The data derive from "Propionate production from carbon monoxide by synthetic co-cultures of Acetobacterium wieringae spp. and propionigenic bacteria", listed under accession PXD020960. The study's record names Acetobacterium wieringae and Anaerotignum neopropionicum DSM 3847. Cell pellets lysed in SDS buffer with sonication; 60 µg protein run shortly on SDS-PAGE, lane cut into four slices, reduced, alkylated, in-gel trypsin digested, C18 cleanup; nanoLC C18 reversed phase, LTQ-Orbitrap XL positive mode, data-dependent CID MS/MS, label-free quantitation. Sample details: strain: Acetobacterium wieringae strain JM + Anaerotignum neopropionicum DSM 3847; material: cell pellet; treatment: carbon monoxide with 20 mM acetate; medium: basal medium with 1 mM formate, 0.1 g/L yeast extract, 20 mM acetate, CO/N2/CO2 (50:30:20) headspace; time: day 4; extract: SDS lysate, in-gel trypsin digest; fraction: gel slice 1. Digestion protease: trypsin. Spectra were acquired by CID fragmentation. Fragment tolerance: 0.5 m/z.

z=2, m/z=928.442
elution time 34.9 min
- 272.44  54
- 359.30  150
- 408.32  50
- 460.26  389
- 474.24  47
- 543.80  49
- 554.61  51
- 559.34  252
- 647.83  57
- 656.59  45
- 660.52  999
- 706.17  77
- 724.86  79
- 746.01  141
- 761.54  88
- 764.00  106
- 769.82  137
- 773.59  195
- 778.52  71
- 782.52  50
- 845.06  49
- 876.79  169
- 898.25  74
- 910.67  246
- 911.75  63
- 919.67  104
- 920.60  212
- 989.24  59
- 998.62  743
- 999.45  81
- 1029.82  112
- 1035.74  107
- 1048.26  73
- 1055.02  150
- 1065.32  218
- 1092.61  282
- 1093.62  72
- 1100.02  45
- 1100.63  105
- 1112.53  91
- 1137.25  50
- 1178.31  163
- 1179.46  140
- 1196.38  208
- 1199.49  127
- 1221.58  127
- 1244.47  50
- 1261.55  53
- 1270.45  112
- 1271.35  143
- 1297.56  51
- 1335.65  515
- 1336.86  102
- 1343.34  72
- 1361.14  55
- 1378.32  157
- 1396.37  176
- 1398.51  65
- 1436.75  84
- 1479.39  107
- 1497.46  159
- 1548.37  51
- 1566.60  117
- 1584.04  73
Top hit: EYDINEGDFITVTSPR
Confidence in the match: confident, 99%
Modifications: none | Elemental formula: C81H122N20O30 | Share of listed intensity explained: 48% | Bond coverage: 12 of 15 | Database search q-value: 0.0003 | Source protein: Formate dehydrogenase subunit alpha (fdhF, A0A1F2PKE7) | Protein positions: 821-836 | Organism: Acetobacterium wieringae | Residues the ladder does not order: E1-Y2, S14-R16
Peak assignments: 359.30 y3+; 408.32 b3+; 460.26 y4+; 559.34 y5+; 660.52 y6+; 724.86 y13++; 773.59 y7+; 782.52 y14++; 919.67 p-H2O++; 920.60 y8+; 1035.74 y9+; 1065.32 b9-H2O+; 1092.61 y10+; 1093.62 y10+ iso1; 1196.38 b10+; 1221.58 y11+; 1297.56 b11+; 1335.65 y12+; 1497.46 b13+; 1566.60 b14-H2O+